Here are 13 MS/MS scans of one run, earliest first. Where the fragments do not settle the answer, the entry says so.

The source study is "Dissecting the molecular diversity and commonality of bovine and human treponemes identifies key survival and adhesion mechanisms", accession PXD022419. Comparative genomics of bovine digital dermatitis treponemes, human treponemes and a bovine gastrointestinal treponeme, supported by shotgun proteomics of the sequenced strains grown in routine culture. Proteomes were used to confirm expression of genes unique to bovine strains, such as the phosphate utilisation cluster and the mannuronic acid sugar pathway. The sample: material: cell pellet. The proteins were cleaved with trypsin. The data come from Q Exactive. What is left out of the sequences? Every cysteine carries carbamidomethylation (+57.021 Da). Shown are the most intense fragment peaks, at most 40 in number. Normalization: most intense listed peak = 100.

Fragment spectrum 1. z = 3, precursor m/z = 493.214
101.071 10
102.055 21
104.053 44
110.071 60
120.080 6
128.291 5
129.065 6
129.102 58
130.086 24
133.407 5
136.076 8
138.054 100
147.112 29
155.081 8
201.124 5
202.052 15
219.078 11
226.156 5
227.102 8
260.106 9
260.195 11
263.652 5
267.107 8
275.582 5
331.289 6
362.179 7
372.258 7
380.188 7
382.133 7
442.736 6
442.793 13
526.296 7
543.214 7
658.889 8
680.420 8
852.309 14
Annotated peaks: 147.112 is y1 +K | 260.195 is y2 +L | 526.296 is y4 +HE | 263.652 is y4²⁺ | 219.078 is b2 +AM(+15.99) | 129.102 is y1-H2O | 130.086 is y1-NH3 | 155.081 is b2-CH4SO | 382.133 is internal DHE | 101.071 is Q immonium | 102.055 is E immonium | 104.053 is M immonium | 110.071 is H immonium
Proposed sequence: AM(+15.99)MQEETDHELK
Confidence in the match: 0.90

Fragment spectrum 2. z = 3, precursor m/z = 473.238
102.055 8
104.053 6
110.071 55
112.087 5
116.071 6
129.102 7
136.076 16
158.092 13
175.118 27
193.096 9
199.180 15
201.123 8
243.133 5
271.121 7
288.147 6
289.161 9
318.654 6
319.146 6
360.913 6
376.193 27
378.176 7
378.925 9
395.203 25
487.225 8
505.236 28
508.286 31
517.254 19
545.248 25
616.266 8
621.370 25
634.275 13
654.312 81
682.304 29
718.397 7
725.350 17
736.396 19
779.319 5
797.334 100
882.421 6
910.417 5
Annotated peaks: 175.118 is y1 +R | 395.203 is y3 +GY | 508.286 is y4 +L | 621.370 is y5 +L | 736.396 is y6 +D | 288.147 is b2 +MR | 545.248 is b4 +QE | 682.304 is b5 +H | 797.334 is b6 +D | 910.417 is b7 +L | 158.092 is y1-NH3 | 378.176 is y3-NH3 | 271.121 is b2-NH3 | 779.319 is b6-H2O | 517.254 is a4 | 654.312 is a5 | 882.421 is a7 | 102.055 is E immonium | 104.053 is M immonium | 110.071 is H immonium | 112.087 is R-NH3 immonium | 136.076 is Y immonium
Proposed sequence: MRQEHDLLGYR
Confidence in the match: 0.99

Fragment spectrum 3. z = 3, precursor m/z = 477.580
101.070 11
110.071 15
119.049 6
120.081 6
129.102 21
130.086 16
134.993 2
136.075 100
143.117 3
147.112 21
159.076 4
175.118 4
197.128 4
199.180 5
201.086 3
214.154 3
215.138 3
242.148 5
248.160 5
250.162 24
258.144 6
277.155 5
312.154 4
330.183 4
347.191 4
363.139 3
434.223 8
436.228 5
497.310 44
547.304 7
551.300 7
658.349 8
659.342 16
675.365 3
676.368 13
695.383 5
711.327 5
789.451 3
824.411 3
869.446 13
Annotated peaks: 147.112 is y1 +K | 248.160 is y2 +T | 711.327 is y6 | 824.411 is y7 +L | 129.102 is y1-H2O | 130.086 is y1-NH3 | 199.180 is a2 | 110.071 is H immonium | 136.075 is Y immonium
Proposed sequence: ILENHLYDNATK
Confidence in the match: 0.80
Could also be: anything else (prob. 0.20)

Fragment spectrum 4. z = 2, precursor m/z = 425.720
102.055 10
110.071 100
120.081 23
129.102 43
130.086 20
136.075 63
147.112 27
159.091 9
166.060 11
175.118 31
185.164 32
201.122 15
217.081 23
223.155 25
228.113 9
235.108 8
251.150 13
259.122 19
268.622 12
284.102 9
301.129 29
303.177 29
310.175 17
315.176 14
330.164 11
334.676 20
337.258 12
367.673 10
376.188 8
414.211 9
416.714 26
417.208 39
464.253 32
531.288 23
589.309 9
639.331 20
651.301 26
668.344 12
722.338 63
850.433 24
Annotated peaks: no ion series assigned
Proposed sequence: no peptide assigned

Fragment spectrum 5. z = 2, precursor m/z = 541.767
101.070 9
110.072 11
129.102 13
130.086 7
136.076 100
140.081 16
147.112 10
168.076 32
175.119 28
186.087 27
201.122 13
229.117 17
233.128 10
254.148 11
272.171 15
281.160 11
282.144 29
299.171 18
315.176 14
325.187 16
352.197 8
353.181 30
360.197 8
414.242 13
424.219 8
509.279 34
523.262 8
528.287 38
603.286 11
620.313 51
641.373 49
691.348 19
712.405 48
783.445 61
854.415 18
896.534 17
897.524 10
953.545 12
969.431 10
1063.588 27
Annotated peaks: no ion series assigned
Proposed sequence: no reliable match
Several fragments fit a peptide of similar m/z: QGLAAINAAPR [z=2] - 175.119 is y1 | 186.087 is b2 | 272.171 is y2 | 299.171 is b3 | 528.287 is y5 | 641.373 is y6 | 783.445 is y8 | 896.534 is y9

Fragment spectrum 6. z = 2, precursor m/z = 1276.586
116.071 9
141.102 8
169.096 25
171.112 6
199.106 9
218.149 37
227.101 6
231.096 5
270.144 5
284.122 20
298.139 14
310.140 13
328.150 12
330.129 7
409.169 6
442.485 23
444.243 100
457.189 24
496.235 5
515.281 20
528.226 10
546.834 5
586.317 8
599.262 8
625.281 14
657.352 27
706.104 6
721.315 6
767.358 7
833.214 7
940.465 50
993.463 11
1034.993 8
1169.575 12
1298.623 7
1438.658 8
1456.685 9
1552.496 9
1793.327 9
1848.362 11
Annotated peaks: 218.149 is y2 +AK | 444.243 is y4 +PE | 515.281 is y5 +A | 586.317 is y6 +A | 657.352 is y7 +A | 940.465 is y10 +PAD | 1169.575 is y13 +GAT | 1298.623 is y14 +E | 1456.685 is y16 +SA | 330.129 is b3 +EEA | 409.169 is b4-H2O | 231.096 is a2 | 141.102 is internal AP-CO | 169.096 is internal AP | 171.112 is internal PT-CO | 199.106 is internal PT | 227.101 is internal PE | 270.144 is internal APT | 284.122 is internal PAD | 298.139 is internal EAP | 310.140 is internal PTE-H2O | 328.150 is internal PTE | 457.189 is internal PTEE | 496.235 is internal PAPTE | 528.226 is internal PTEEA | 599.262 is internal PTEEAA | 625.281 is internal PAPTEE
Proposed sequence: EEAPAPTEEAASAEGATPADAAAPEAK
Confidence in the match: 0.90

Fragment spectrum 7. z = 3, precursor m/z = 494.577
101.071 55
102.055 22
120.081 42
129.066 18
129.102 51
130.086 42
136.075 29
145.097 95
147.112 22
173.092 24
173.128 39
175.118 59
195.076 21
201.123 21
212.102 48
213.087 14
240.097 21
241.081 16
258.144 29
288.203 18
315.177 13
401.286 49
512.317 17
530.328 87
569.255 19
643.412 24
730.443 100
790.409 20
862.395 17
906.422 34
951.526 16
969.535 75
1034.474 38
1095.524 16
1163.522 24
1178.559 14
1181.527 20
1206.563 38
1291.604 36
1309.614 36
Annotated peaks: 147.112 is y1 +K | 1095.524 is y9 | 1309.614 is y11 +VD | 173.092 is b2 +TA | 1206.563 is b11 | 129.102 is y1-H2O | 130.086 is y1-NH3 | 258.144 is y2-H2O | 1291.604 is y11-H2O | 145.097 is a2 | 1178.559 is a11 | 102.055 is E immonium | 136.075 is Y immonium
Proposed sequence: TAVDDGIKNEYEK
Confidence in the match: 0.65
Could also be: anything else (prob. 0.35)
Probable second peptide in the scan: QESLELIR [z=2] - 175.118 is y1 | 288.203 is y2 | 401.286 is y3 | 530.328 is y4 | 643.412 is y5 | 730.443 is y6

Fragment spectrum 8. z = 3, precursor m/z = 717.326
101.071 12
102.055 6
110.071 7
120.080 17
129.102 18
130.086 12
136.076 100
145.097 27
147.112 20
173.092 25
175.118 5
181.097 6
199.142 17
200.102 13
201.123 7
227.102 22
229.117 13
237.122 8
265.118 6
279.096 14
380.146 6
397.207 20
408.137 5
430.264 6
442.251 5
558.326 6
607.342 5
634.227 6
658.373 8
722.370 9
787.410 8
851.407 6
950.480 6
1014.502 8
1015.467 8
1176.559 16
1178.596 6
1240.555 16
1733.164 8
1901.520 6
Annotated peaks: 147.112 is y1 +K | 607.342 is y5 | 722.370 is y6 +D | 851.407 is y7 +E | 1240.555 is y10 +PEY | 173.092 is b2 +AT | 129.102 is y1-H2O | 130.086 is y1-NH3 | 430.264 is y4-CH4SO | 658.373 is y6-CH4SO | 787.410 is y7-CH4SO | 950.480 is y8-CH4SO | 145.097 is a2 | 200.102 is internal AQ | 201.123 is internal TV | 227.102 is internal PE | 229.117 is internal DL | 237.122 is internal TY-CO | 265.118 is internal TY | 279.096 is internal YD | 408.137 is internal YED | 634.227 is internal PEYED | 101.071 is Q immonium | 102.055 is E immonium | 136.076 is Y immonium
Proposed sequence: ATYDLAQM(+15.99)PEYEDLM(+15.99)TVK
Confidence in the match: 0.90

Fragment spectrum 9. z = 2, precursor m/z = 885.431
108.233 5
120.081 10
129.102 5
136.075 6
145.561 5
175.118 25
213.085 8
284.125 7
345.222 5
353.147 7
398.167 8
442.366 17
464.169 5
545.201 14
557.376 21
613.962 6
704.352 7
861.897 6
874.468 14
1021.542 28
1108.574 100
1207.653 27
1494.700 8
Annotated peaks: 175.118 is y1 +R | 345.222 is y3 +GI | 557.376 is y5 +VI | 874.468 is y8 +MAD | 1021.542 is y9 +F | 1108.574 is y10 +S | 1207.653 is y11 +V | 213.085 is b2-H2O | 284.125 is b3-H2O | 398.167 is b4-H2O | 545.201 is b5-H2O | 120.081 is F immonium
Proposed sequence: ETANM(+15.99)VSFMADVIGIR
Confidence in the match: 0.90

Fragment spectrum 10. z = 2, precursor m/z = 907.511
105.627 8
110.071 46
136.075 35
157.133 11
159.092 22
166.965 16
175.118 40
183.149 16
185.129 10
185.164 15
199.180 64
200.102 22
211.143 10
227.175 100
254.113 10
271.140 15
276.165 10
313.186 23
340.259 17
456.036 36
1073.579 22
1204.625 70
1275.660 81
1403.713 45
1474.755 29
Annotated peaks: 175.118 is y1 +R | 276.165 is y2 +T | 1073.579 is y9 | 1204.625 is y10 +M | 1275.660 is y11 +A | 1403.713 is y12 +Q | 1474.755 is y13 +A | 227.175 is b2 +LL | 340.259 is b3 +I | 199.180 is a2 | 157.133 is internal IA-CO | 185.129 is internal IA | 200.102 is internal AQ | 271.140 is internal AQA | 313.186 is internal IAQ
Proposed sequence: LLIAQAMENNLTILTR
Confidence in the match: 0.99

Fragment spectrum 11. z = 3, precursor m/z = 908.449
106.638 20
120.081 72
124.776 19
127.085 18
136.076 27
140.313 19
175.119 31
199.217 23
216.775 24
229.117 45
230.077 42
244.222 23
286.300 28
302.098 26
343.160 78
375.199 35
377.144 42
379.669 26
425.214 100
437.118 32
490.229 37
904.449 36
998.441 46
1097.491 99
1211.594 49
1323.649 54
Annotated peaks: no ion series assigned
Proposed sequence: no peptide assigned

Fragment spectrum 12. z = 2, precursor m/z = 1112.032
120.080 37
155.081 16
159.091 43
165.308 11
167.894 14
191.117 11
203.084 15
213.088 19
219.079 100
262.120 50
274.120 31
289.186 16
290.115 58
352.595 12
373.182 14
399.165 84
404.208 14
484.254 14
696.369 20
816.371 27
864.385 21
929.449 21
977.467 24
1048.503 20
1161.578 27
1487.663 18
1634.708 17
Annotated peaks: 289.186 is y3 +AAK | 404.208 is y4 +D | 864.385 is y10 | 977.467 is y11 +L | 1048.503 is y12 +A | 1161.578 is y13 +I | 219.079 is b2 +M(+15.99)A | 290.115 is b3 +A | 155.081 is b2-CH4SO | 262.120 is a3 | 203.084 is internal AM | 213.088 is internal PD | 399.165 is internal PDW | 696.369 is internal PDWIIA | 120.080 is F immonium | 159.091 is W immonium
Proposed sequence: M(+15.99)AAFNPDWIIALGGGSAMDAAK
Confidence in the match: 0.90

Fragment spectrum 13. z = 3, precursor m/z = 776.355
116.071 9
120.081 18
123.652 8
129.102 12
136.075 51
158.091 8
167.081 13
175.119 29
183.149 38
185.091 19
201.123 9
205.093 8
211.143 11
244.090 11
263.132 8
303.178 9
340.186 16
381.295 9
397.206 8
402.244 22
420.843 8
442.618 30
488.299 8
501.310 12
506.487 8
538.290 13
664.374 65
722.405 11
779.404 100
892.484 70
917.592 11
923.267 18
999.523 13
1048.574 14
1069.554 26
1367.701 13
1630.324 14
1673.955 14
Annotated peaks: 175.119 is y1 +R | 303.178 is y2 +Q | 402.244 is y3 +V | 501.310 is y4 +V | 664.374 is y5 +Y | 779.404 is y6 +D | 892.484 is y7 +I | 1048.574 is y9 +GV | 158.091 is y1-NH3 | 923.267 is b8-NH3 | 183.149 is internal PL-CO | 211.143 is internal PL | 340.186 is internal PLE | 397.206 is internal PLEG | 136.075 is Y immonium
Proposed sequence: SDEESMNM(+15.99)PLEGVIDYVVQR
Confidence in the match: 0.50
Could also be: SDEESM(+15.99)NMPLEGVIDYVVQR (prob. 0.40)
The site of the modification is ambiguous.